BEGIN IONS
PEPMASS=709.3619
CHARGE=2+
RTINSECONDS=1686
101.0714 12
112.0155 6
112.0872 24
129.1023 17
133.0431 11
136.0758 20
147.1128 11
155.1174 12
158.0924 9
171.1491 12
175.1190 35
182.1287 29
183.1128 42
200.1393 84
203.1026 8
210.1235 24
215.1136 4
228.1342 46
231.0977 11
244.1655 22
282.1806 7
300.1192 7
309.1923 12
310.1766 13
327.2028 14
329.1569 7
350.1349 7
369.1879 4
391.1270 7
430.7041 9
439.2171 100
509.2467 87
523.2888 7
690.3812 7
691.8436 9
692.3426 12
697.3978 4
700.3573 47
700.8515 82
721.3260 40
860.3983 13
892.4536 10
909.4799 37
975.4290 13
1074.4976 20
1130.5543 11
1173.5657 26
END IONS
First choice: QVVVDRPDYNGR, probability 99%
Theoretical neutral mass: 1416.7110 Da
Precursor error: -1.2 ppm
Bonds covered: 6 of 11
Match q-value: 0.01
Taxon: Synechococcus elongatus
Residues the ladder does not order: Q1-V2, V4-D5, P7-D8, Y9-G11
Peak assignments: y(7)++ 439.2171, y(4) 509.2467, a(2) 200.1393, precursor-NH3++ 700.8515, precursor-H2O++ 700.3573, b(2) 228.1342, y(6) 721.3260, b(8) 909.4799, y(1) 175.1190, y(10)-NH3 1173.5657, b(2)-H2O 210.1235, Imm-R-NH3 112.0872, y(9)-NH3 1074.4976, Imm-Y 136.0758, b(3) 327.2028, b(3)-NH3 310.1766, y(8)-NH3 975.4290, y(7)-NH3 860.3983, b(3)-H2O 309.1923, a(1) 101.0714, b(8)-NH3 892.4536, y(7)-NH3++ 430.7041, y(1)-NH3 158.0924, y(3)-NH3 329.1569, b(5)-H2O 523.2888, b(6) 697.3978, y(2)-NH3 215.1136, int. DRP 369.1879

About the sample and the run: This one is from Synechococcus elongatus PCC 7942 = FACHB-805. The study examines how thylakoid membranes and photosynthetic complexes are formed in the cyanobacterium Synechococcus elongatus PCC 7942. Thylakoid biogenesis was modulated by light: cultures were grown 14 days under growth light or high light, then the high-light culture was moved to low light for 5 days. Thylakoid membrane proteomes were compared across these stages by label-free quantification. Protein digestion was performed with trypsin. These spectra were measured on Q Exactive.